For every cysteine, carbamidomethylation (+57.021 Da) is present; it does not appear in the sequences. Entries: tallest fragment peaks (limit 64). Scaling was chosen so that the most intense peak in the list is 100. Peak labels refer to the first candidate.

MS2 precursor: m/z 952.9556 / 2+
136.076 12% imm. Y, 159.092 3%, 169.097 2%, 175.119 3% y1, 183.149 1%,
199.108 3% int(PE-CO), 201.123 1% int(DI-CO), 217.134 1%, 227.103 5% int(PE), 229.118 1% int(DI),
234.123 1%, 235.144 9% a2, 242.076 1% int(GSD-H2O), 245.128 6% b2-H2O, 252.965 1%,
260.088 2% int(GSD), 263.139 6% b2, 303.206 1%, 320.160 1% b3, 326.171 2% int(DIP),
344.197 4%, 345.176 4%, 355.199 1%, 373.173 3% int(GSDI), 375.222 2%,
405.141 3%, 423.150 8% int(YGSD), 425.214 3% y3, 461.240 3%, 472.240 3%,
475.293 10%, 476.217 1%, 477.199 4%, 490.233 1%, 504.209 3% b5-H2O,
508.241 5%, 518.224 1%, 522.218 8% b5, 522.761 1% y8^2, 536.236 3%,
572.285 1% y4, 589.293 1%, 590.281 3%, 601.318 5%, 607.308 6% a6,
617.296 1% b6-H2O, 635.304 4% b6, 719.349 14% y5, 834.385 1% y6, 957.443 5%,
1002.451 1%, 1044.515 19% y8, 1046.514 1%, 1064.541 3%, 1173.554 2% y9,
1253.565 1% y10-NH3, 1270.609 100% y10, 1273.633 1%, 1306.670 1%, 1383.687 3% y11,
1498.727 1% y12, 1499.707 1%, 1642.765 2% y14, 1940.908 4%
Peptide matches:
- VYGSDIPEPIDFFYSR - 0.99
PTMs: none
Elemental formula: C90H125N19O27
Monoisotopic mass: 1903.8992 Da
Error: -1.4 ppm
Explained intensity: 74%
Cleavages seen: 12 of 15
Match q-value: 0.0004
Protein match: Amine oxidase domain-containing protein (NEMVEDRAFT_v1g201904, A7RTH2)
Protein positions: 353-368
Residues whose order the peaks leave open: V1-Y2, P9-I10, Y14-S15

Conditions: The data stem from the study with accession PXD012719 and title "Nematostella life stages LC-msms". The sample was obtained from Nematostella vectensis. The proteins underwent trypsin digestion. Run on Q Exactive. Fragment peaks have been charge-reduced to 1+ wherever their charge could be determined.